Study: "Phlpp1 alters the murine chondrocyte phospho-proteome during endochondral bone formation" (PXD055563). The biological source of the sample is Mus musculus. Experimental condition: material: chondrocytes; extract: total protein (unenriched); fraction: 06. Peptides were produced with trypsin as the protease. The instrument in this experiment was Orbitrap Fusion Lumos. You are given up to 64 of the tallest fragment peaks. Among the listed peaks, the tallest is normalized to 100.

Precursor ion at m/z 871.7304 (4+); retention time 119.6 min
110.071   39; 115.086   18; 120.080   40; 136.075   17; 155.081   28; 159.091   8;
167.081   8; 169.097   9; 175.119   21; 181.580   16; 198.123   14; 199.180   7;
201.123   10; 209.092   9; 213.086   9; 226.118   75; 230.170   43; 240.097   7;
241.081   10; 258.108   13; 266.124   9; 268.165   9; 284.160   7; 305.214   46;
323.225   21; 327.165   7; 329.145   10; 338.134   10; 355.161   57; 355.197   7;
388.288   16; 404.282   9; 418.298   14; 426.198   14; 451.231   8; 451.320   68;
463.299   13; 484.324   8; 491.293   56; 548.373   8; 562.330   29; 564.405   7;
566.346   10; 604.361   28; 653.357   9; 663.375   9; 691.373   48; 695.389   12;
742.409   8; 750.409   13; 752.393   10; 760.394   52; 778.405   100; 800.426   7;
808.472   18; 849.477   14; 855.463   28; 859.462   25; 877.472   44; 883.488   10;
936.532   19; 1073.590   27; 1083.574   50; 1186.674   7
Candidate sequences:
1. [TMTpro]-WAESVPQEAPGLSNTSLIILHQLEDK[TMTpro] [0.90]
Modifications: a TMTpro tag on the N-terminus and a TMTpro tag on K26 | Calculated mass: 3482.8906 Da | Precursor error: +0.5 ppm | Backbone bonds with an ion: 12 of 25 | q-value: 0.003 | Protein: Nuclear pore complex protein Nup133 (Nup133, Q8R0G9) | Taxon: Mus musculus | Neutral mass: 3482.892 Da
Assigned peaks:
ion	m/z
immonium H	110.071
int(PG)	155.081
immonium W	159.091
int(AP)	169.097
int(PQ-CO)	198.123
int(LS)	201.123
int(PQ)	226.118
int(QE-H2O)	240.097
int(QE)	258.108
int(HQ)	266.124
int(PGL)	268.165
int(SVP)	284.160
cleaved tag	305.214
int(QEA)	329.145
int(PQE)	355.161
int(PGLS)	355.197
int(PQEA)	426.198
y1	451.320
a1	463.299
b1	491.293
b2	562.330
y2	566.346
a3	663.375
b3	691.373
y3	695.389
a4	750.409
b4-H2O	760.394
b4	778.405
y4	808.472
a5	849.477
b5-H2O	859.462
b5	877.472
y5	936.532
y6	1073.590
y7	1186.674